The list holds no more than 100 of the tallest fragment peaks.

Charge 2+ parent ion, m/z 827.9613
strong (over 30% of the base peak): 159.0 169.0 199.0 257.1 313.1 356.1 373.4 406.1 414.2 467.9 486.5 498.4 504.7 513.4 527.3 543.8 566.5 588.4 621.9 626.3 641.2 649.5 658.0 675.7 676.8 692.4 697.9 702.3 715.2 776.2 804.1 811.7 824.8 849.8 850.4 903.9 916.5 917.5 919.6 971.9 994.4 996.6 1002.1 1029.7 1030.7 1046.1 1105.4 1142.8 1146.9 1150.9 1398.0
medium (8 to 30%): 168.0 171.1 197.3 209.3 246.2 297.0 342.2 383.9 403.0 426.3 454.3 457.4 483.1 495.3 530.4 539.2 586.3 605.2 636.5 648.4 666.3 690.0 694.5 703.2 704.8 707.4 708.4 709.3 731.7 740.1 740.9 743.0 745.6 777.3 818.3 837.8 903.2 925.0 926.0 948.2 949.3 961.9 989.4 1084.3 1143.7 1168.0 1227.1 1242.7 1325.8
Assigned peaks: y2 246.2, y6 588.4, y9 916.5, y10 1029.7, y11 1142.8, y14 1398.0, b6 513.4, b6-H2O 495.3, y9 isotope 917.5, y11 isotope 1143.7
Interpretation: AEGGVVLILQSAEAAAR
Reliability: 90%
Molecular formula: C71H123N21O24
Calculated monoisotopic mass: 1653.9050 Da
Neutral mass: 1653.908 Da
Residues the ladder does not order: A1-G3, G4-V6, L9-S11, A12-A15, A16-R17

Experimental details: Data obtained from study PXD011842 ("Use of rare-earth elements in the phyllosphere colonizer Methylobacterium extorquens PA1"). The sample was prepared from Methylorubrum extorquens PA1. The sample: strain: PA1; material: bacterial cells. Proteins were proteolysed with trypsin. Fragment spectra were generated by HCD and measured on Orbitrap Fusion. Fragment tolerance: 0.5 m/z.